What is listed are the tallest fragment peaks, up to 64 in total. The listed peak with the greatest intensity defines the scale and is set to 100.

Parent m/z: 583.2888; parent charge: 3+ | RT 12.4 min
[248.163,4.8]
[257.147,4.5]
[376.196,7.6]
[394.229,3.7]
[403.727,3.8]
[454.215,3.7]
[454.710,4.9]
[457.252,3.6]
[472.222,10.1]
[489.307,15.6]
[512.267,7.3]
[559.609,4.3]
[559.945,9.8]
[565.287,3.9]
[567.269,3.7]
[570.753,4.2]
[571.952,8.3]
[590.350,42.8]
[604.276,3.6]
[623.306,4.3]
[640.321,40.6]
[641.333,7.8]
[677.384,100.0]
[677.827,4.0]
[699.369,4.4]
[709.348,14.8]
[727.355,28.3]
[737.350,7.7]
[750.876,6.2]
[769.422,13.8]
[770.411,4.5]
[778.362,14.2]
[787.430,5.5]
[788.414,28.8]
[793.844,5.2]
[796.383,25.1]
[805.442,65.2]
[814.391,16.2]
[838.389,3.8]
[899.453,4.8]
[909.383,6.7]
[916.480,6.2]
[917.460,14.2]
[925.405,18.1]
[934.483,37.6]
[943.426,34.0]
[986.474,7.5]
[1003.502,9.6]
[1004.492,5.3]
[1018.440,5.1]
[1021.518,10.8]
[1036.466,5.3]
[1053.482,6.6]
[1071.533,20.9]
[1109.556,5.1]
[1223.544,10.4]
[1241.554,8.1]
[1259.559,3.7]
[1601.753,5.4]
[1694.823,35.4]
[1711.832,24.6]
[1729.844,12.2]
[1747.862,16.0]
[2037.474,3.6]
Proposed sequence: FHGLGQSSEQSTLQTK, probability 90%
PTMs: none; Chemical formula: C74H118N22O27; Calculated monoisotopic mass: 1746.8537 Da; Error: -5.2 ppm; Intensity explained: 68%; Cleavages seen: 10 of 15; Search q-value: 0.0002; Termini: one end was not made by the enzyme
Assigned peaks: 248.163 -> y2; 472.222 -> b9^2; 489.307 -> y4; 512.267 -> b5; 570.753 -> b11-18^2; 590.350 -> y5; 623.306 -> b6-17; 640.321 -> b6; 677.384 -> y6; 677.827 -> b13-18^2; 709.348 -> b7-18; 727.355 -> b7; 787.430 -> y7-18; 788.414 -> y7-17; 796.383 -> b8-18; 805.442 -> y7; 814.391 -> b8; 916.480 -> y8-18; 917.460 -> y8-17; 925.405 -> b9-18; 934.483 -> y8; 943.426 -> b9; 1003.502 -> y9-18; 1004.492 -> y9-17; 1021.518 -> y9; 1053.482 -> b10-18; 1241.554 -> b12-18; 1259.559 -> b12; 1601.753 -> b15; 1747.862 -> parent

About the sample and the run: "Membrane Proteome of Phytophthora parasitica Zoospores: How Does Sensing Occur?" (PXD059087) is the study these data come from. The sample under study is from Phytophthora nicotianae. Sample conditions: material: zoospore flagella membrane fraction; time: zoospore stage; medium: V8 liquid medium, then 2% water agar for 7 days, zoospores released in water; extract: membrane-enriched (Mem-PER), SDS-PAGE gel band in-gel tryptic digest. The proteins had been digested by trypsin. Measured on timsTOF Pro.